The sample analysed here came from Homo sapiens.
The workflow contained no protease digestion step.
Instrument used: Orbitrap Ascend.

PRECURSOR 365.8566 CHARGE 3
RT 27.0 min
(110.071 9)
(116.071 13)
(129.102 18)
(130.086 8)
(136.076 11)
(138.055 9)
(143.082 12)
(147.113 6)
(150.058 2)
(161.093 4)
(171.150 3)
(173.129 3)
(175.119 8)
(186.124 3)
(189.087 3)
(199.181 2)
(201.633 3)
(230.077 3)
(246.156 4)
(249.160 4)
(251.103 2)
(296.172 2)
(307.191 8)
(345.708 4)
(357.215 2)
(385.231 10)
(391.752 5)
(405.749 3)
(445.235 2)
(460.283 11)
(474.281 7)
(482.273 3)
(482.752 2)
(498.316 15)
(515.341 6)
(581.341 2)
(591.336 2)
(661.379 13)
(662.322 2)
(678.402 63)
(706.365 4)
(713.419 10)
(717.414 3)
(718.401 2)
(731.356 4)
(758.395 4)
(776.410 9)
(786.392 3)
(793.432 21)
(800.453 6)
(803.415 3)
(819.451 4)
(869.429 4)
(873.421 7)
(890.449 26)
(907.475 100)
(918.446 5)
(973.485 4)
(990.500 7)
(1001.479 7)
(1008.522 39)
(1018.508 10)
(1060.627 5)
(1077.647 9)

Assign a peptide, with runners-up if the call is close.
STNDYIRAR
Posterior probability: 99%

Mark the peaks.
y1+ 175.12 | y2+ 246.16 | y3++ 201.63 | y4+ 515.34 | y5+ 678.40 | y6+ 793.43 | y7+ 907.48 | y8+ 1008.52 | b2+ 189.09 | y3-NH3+ 385.23 | y4-NH3+ 498.32 | y5-NH3+ 661.38 | y6-NH3+ 776.41 | y7-NH3+ 890.45 | y7-H2O++ 445.24 | a2+ 161.09 | int ND 230.08 | Imm-Y 136.08